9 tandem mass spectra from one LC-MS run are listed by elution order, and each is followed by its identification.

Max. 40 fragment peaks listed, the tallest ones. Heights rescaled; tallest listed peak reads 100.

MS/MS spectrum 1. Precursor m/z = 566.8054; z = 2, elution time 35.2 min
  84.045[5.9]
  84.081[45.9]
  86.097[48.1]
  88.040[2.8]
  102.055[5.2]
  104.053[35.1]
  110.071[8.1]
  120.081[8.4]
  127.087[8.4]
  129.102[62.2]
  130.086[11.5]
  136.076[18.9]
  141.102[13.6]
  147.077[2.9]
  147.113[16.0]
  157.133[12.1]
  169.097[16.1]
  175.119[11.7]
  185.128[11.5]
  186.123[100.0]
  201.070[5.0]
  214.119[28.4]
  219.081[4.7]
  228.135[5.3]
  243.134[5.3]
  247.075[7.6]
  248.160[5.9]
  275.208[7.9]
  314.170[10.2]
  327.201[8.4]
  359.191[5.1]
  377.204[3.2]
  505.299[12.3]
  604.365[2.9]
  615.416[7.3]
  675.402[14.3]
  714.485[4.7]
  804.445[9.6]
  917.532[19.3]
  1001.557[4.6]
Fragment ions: 84.081 imm K-NH3, 86.097 imm L/I, 88.040 imm D, 104.053 imm M, 129.102 y1-H2O, 130.086 y1-NH3, 147.113 y1, 219.081 a2, 228.135 internal-GVA, 247.075 b2, 275.208 y2, 615.416 y6, 714.485 y7, 1001.557 y10
First choice: MDGDVGVALKK - 99%
PTMs: none
Calculated monoisotopic mass: 1131.5958 Da
Precursor error: +0.4 ppm
Measured neutral mass: 1131.596 Da
Apparently also in the isolation window: NVLEAVKETK/2 at m/z 565.83, with 214.119 b2, 248.160 y2, 327.201 b3, 377.204 y3, 505.299 y4, 604.365 y5, 675.402 y6, 804.445 y7, 917.532 y8

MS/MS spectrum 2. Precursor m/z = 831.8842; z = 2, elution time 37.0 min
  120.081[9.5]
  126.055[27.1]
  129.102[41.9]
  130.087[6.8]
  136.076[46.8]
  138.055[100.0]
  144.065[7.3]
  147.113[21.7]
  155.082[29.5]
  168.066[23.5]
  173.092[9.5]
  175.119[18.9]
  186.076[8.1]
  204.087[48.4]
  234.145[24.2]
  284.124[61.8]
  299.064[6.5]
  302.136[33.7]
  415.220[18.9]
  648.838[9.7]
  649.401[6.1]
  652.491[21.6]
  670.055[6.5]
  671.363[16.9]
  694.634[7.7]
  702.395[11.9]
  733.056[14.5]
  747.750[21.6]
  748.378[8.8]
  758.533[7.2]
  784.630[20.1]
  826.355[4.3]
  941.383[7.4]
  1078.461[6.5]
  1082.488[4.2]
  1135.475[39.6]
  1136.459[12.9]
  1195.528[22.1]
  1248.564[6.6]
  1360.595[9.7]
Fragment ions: 129.102 y1-H2O, 130.087 y1-NH3, 136.076 imm Y, 147.113 y1, 155.082 b2-H2O, 173.092 b2, 234.145 y2, 284.124 b3-H2O, 302.136 b3, 415.220 b4, 826.355 y7, 941.383 y8, 1078.461 y9, 1135.475 y10, 1195.528 b11, 1248.564 y11
First choice: ATEILGHDDENYASK - 99%
PTMs: none
Calculated monoisotopic mass: 1661.7533 Da
Precursor error: +0.3 ppm
Measured neutral mass: 1661.754 Da

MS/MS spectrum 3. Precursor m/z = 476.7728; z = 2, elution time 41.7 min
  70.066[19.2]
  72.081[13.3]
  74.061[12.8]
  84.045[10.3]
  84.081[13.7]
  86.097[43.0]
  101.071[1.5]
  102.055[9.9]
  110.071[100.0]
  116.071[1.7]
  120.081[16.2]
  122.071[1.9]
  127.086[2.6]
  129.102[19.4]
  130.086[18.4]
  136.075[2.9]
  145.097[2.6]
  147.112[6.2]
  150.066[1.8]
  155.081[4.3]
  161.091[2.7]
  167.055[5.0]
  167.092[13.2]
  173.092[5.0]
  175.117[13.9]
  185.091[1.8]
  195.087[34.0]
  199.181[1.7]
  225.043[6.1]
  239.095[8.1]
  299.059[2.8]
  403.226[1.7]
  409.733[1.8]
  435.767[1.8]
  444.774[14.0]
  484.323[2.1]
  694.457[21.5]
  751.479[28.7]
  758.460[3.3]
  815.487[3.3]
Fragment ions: 70.066 imm P, 86.097 imm L/I, 110.071 imm H, 127.086 internal-GP-CO, 155.081 internal-GP, 167.092 a2, 175.117 y1, 195.087 b2, 444.774 precursor-CH4SO++, 484.323 y4-CH4SO, 694.457 y6-CH4SO, 751.479 y7-CH4SO, 758.460 y6, 815.487 y7
First choice: HGPLM(ox)LLR - 90%
PTMs: oxidation on M5
Calculated monoisotopic mass: 951.5324 Da
Precursor error: -1.4 ppm
Measured neutral mass: 951.531 Da

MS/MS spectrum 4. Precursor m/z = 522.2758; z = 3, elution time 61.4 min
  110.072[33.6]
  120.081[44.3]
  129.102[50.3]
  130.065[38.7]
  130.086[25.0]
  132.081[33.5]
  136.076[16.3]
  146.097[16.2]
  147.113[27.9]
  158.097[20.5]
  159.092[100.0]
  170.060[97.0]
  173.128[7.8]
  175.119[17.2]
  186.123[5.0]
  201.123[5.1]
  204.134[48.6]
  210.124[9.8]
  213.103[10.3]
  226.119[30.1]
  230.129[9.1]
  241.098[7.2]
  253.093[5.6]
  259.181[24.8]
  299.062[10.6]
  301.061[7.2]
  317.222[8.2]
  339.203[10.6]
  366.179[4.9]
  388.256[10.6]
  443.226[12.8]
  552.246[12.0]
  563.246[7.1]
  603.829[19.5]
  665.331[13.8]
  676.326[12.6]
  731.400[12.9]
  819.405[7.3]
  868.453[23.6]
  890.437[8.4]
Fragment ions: 110.072 imm H, 129.102 y1-H2O, 130.086 y1-NH3, 147.113 y1, 159.092 imm W, 186.123 y2-H2O, 204.134 y2, 230.129 a2, 317.222 y3, 339.203 internal-PQL, 366.179 internal-LHD, 388.256 y4, 603.829 y11++, 731.400 y7, 868.453 y8
First choice: WATPQLHDIDALGK - 99%
PTMs: none
Calculated monoisotopic mass: 1563.8045 Da
Precursor error: +0.7 ppm
Measured neutral mass: 1563.806 Da

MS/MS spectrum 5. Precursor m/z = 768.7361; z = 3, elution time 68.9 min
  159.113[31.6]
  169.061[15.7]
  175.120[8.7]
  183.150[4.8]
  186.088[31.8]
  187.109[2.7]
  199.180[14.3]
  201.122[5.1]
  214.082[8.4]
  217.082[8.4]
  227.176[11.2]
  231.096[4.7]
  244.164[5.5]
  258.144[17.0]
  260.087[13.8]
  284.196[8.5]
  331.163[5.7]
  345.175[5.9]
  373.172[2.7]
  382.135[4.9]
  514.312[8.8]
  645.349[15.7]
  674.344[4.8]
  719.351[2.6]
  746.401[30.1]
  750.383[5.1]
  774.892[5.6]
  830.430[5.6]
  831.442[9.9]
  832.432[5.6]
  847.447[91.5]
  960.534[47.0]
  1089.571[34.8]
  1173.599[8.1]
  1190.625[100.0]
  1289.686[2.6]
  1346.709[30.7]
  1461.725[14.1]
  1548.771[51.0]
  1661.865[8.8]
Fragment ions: 169.061 b2-NH3, 186.088 b2, 199.180 internal-LL-CO, 201.122 internal-LS, 227.176 internal-LL, 231.096 internal-TE, 244.164 y2, 258.144 internal-SGL, 260.087 internal-SDG, 284.196 internal-GLL, 345.175 internal-SSGL, 373.172 internal-LSDG, 514.312 y4, 645.349 y5, 746.401 y6, 774.892 y14++, 830.430 y7-NH3, 831.442 y15++, 847.447 y7, 960.534 y8, 1089.571 y9, 1173.599 y10-NH3, 1190.625 y10, 1289.686 y11, 1346.709 y12, 1461.725 y13, 1548.771 y14, 1661.865 y15
First choice: ANSSGLLLSDGVTEITTMNRPK - 99%
PTMs: none
Calculated monoisotopic mass: 2303.1791 Da
Precursor error: +3.2 ppm
Measured neutral mass: 2303.186 Da

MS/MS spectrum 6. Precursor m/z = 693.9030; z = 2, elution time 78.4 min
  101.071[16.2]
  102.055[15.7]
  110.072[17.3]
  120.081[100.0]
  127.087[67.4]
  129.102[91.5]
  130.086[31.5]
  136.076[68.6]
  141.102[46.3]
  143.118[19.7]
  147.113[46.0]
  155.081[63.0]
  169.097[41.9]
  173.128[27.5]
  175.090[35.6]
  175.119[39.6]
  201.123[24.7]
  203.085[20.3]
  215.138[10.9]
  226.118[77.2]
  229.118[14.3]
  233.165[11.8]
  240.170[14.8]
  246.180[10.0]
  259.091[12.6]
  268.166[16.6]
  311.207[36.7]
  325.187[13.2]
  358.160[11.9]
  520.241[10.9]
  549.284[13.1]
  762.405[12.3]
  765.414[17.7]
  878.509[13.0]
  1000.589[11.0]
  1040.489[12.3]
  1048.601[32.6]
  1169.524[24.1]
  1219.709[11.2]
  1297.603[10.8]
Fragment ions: 102.055 imm E, 129.102 y1-H2O, 130.086 y1-NH3, 136.076 imm Y, 141.102 a2, 147.113 y1, 169.097 b2, 226.118 b3, 246.180 y2, 268.166 internal-PGI, 325.187 internal-PGIG, 520.241 internal-LYNE, 765.414 y6, 1048.601 y9
First choice: APGIGLLYNELVK - 99%
PTMs: none
Calculated monoisotopic mass: 1385.7919 Da
Precursor error: -0.3 ppm
Measured neutral mass: 1385.791 Da

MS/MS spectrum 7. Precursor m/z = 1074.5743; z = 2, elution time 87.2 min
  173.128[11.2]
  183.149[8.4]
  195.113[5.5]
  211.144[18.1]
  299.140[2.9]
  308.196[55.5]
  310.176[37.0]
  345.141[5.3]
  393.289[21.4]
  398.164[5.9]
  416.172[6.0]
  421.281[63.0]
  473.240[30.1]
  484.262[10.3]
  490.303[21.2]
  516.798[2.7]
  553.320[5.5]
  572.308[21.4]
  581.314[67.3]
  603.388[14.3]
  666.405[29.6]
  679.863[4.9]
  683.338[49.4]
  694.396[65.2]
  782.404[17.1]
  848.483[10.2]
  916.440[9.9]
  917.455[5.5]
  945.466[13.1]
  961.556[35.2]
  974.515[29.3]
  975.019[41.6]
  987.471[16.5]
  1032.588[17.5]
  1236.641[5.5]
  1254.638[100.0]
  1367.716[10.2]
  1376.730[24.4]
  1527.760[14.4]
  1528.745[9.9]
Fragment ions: 173.128 a2, 308.196 internal-PPL, 310.176 y2, 345.141 internal-GTAD, 421.281 internal-PPLI, 473.240 y3, 484.262 internal-PLIC(cam), 490.303 b5-H2O, 572.308 y4, 581.314 internal-PPLIC(cam), 603.388 b6-H2O, 694.396 internal-PPLIC(cam)I, 916.440 y8, 974.515 y18++, 975.019 y18++ 13C, 987.471 y9, 1254.638 y12, 1367.716 y13, 1527.760 y14
First choice: TVPPLIC(cam)IPGIAGTADVYYK - 90%
PTMs: carbamidomethylation on C7
Calculated monoisotopic mass: 2147.1337 Da
Precursor error: +0.2 ppm
Measured neutral mass: 2147.134 Da

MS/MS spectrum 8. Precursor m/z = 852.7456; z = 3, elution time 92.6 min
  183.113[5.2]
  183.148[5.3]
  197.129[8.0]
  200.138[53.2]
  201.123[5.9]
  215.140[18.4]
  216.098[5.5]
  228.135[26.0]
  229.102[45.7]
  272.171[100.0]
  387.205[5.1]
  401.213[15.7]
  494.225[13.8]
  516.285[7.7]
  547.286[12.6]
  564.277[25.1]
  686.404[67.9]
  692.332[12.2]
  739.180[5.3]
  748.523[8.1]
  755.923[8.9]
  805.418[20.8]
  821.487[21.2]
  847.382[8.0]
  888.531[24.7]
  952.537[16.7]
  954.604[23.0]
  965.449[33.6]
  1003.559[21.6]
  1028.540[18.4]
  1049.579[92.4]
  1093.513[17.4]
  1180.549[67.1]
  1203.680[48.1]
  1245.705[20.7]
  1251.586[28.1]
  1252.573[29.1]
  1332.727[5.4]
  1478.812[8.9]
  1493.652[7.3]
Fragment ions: 272.171 y2, 401.213 y3, 564.277 y4, 692.332 y5, 805.418 y6, 847.382 b8-H2O, 965.449 y7, 1093.513 y8, 1180.549 y9, 1251.586 y10
First choice: FSTEEATVVVELASQC(cam)LQYEPR - 90%
PTMs: carbamidomethylation on C16
Calculated monoisotopic mass: 2555.2214 Da
Precursor error: -2.5 ppm
Measured neutral mass: 2555.215 Da

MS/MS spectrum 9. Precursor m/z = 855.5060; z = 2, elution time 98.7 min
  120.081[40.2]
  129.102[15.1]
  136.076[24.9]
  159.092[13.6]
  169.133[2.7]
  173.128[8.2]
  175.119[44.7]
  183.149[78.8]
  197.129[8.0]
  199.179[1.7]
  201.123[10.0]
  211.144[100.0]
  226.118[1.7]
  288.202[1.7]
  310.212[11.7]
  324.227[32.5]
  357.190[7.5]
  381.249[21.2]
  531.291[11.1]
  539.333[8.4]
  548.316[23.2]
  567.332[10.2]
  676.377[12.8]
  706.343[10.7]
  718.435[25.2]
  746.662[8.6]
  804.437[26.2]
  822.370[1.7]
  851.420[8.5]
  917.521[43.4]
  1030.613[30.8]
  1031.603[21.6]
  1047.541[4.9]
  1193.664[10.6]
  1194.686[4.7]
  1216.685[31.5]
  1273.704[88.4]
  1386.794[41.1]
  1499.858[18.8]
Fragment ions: 136.076 imm Y, 159.092 imm W, 175.119 y1, 183.149 a2, 211.144 b2, 226.118 internal-QP, 288.202 y2, 324.227 b3, 357.190 internal-LGW, 381.249 internal-PLLG, 531.291 y4-NH3, 548.316 y4, 567.332 internal-PLLGW, 676.377 y5, 804.437 y6, 917.521 y7, 1030.613 y8, 1216.685 y9, 1273.704 y10, 1386.794 y11, 1499.858 y12
First choice: IPLLGWLLQQPYIR - 99%
PTMs: none
Calculated monoisotopic mass: 1709.0028 Da
Precursor error: -3.2 ppm
Measured neutral mass: 1708.997 Da

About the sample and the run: Origin (species): Arabidopsis thaliana. The sample: strain: Col-0; material: roots; treatment: naphthyl acetic acid; dose: 5 µM; time: 3 days after treatment (17 days growth); medium: 0.3x Murashige and Skoog, 1% sucrose, liquid; extract: anti-GFP co-immunoprecipitation of crosslinked microsomes. Digested with trypsin. For these measurements the instrument was Q Exactive.